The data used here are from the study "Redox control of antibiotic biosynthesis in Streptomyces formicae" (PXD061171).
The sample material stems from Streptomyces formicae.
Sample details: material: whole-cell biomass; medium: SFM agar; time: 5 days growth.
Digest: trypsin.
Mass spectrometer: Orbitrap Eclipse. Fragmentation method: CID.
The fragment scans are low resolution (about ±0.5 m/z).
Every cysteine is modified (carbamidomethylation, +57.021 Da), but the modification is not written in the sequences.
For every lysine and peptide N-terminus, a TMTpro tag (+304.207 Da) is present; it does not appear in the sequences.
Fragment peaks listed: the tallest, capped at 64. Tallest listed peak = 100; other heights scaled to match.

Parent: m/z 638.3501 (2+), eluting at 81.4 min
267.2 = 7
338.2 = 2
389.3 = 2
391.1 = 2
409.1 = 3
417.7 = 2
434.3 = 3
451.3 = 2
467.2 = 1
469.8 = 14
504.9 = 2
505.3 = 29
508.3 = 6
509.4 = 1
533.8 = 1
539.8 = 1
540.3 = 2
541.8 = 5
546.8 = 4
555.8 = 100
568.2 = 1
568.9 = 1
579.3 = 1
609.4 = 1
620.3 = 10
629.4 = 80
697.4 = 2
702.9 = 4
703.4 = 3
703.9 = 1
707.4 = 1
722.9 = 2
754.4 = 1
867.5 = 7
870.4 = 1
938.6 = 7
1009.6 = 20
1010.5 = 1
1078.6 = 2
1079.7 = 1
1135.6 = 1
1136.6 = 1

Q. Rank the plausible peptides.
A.
#1 TYGAGLAATF: 0.99

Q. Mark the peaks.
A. y(2) at 267.2, y(3) at 338.2, y(4) at 409.1, precursor-H2O²⁺ at 629.4, b(6) at 867.5, b(7) at 938.6, b(8) at 1009.6, b(8)+i at 1010.5

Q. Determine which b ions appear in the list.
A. b6, b7 and b8.

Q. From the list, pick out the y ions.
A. y2, y3 and y4.

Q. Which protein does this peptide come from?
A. Branched-chain amino acid ABC transporter, amino acid-binding protein (KY5_1964, A0A291Q5U5), residues 198 to 207.